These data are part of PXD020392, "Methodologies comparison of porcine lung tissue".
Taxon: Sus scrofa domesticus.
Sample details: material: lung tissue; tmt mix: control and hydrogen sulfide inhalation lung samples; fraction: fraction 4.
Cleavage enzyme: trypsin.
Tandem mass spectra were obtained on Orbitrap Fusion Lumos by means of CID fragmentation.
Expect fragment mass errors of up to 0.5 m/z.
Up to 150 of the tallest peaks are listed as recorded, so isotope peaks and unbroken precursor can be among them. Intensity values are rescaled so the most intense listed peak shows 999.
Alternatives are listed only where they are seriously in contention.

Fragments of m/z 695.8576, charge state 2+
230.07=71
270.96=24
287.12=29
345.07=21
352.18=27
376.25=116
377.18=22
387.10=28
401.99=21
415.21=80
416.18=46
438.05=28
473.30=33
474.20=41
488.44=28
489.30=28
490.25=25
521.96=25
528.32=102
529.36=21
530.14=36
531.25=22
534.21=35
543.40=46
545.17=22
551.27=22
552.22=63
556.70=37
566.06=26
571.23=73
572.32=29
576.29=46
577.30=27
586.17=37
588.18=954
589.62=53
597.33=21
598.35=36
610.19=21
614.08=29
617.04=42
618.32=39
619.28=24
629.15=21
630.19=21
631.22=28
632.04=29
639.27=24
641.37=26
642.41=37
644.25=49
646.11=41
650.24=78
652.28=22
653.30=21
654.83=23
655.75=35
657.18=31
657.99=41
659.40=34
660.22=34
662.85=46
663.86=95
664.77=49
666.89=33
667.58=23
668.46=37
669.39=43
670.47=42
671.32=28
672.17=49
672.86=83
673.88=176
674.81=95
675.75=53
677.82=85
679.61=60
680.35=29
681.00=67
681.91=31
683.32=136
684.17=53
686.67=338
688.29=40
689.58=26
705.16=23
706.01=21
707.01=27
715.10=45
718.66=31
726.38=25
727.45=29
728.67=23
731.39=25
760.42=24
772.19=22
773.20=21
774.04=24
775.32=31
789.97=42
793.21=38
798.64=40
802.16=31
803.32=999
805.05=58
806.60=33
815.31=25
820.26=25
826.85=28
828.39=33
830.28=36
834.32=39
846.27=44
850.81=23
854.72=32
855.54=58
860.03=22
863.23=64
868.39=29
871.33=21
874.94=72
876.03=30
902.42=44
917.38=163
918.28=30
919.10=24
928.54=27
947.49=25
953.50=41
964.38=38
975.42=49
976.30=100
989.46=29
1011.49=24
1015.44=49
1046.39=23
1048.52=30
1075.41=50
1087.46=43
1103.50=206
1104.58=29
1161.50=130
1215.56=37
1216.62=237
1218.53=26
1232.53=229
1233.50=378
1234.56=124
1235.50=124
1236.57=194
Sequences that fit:
1. (+229.16)-GQLC(+57.02)DNWIR - 99%
Modified residues: a TMT 6/10/11-plex tag on the N-terminus and carbamidomethylation on C4 | Chemical formula: C57[13C]4H96N17[15N]O17S | Mass error: -1.4 ppm | Observed mass: 1389.701 Da | Stretches of unproven order: none
Peaks accounted for: 287.12 is b1+, 415.21 is b2+, 474.20 is y3+, 528.32 is b3+, 529.36 is b3+ M+1, 588.18 is y4+, 686.67 is precursor-H2O++, 688.29 is b4+, 803.32 is b5+, 917.38 is b6+, 918.28 is b6+ M+1, 976.30 is y7+, 1087.46 is y8-NH3+, 1103.50 is b7+, 1216.62 is b8+